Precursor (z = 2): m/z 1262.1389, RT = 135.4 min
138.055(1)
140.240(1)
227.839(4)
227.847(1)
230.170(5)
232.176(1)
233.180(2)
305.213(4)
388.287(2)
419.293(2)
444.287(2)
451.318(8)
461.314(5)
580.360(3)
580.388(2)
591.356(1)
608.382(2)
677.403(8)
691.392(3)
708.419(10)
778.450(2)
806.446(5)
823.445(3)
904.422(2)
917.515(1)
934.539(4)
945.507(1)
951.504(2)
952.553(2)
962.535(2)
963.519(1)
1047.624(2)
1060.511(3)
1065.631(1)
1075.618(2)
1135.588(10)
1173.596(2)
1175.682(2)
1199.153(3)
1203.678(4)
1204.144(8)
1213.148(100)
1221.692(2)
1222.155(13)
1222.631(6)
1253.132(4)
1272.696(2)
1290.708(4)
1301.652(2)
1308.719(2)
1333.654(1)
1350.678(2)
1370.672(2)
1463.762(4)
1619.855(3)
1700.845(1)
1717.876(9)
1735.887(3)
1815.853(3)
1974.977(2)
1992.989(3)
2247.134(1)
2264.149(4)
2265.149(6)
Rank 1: (+304.21)-RFS(+79.97)EGVLQSPSQDQEK(+304.21) (confident)
Calculated mass: 2522.2663 Da
Precursor error: -1.2 ppm
Intensity explained: 70%
Bond coverage: 12 of 15
Protein match: 182 kDa tankyrase-1-binding protein (TNKS1BP1, Q9C0C2)
Species: Homo sapiens
Observed mass: 2522.263 Da
What each peak is: y1 (451.318), y2 (580.360), y3 (708.419), y4 (823.445), y5 (951.504), y7 (1135.588), y9 (1350.678), y10 (1463.762), y12 (1619.855), b1 (461.314), b2 (608.382), b4 (904.422), b6 (1060.511), b7 (1173.596), b8 (1301.652), b13 (1815.853), y3-NH3 (691.392), y9-NH3 (1333.654), b2-NH3 (591.356), b3-H3PO4 (677.403), b4-H3PO4 (806.446), b6-H3PO4 (962.535), b7-H3PO4 (1075.618), b8-H3PO4 (1203.678), b9-H3PO4 (1290.708), b9-H2O (1370.672), b13-H3PO4 (1717.876), b15-H3PO4 (1974.977), a2 (580.388), precursor-H3PO4++ (1213.148), precursor-H2O++ (1253.132), tag ion (305.213)

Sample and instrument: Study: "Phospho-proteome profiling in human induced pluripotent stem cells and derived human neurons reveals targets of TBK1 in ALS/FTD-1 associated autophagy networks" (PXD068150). Sample organism: Homo sapiens. Recorded for this sample: method: TMTpro 18-plex, Orbitrap HCD MS2. The protease here was trypsin. The fragmentation method was HCD.